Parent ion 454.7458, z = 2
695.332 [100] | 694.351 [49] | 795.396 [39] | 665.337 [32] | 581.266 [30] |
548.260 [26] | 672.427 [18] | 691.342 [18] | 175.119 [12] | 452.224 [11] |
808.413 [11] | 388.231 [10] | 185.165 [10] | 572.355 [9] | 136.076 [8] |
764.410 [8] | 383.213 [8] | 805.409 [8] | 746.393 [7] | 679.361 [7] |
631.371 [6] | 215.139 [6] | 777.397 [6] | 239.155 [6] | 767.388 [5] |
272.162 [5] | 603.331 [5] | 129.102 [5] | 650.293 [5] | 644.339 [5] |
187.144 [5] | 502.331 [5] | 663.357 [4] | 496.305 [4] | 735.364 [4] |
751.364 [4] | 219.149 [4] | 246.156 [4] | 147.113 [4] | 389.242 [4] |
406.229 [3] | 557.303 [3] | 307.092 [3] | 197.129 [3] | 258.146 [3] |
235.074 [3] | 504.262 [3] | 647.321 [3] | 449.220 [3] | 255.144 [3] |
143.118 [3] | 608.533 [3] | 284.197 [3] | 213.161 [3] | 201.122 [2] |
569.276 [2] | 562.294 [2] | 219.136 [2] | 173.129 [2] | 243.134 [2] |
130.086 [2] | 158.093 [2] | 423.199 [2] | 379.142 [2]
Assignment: LTLEYNR 99%
Modified residues: none
Calculated mass: 907.4763 Da
Precursor error: +0.8 ppm
Matched intensity: 28%
Bond coverage: 5 of 6
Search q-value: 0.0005
From protein: F-ATPase gamma subunit (CHLRE_15g635850v5, A0A2K3CWG2)
Species: Chlamydomonas reinhardtii
Precursor neutral mass: 907.477 Da
Explained peaks:
- 175.119: y1
- 452.224: y3
- 581.266: y4
- 694.351: y5
- 795.396: y6
- 215.139: b2
- 158.093: y1-NH3
- 197.129: b2-H2O
- 187.144: a2
- 136.076: immonium Y

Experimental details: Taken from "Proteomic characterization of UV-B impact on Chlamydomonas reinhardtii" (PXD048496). The sample was obtained from Chlamydomonas reinhardtii. Sample conditions: material: cells, membrane-enriched pellet; treatment: UV-B; time: 16 h; medium: High Salt Medium. Protease for the digest: trypsin. Instrument: Q Exactive HF.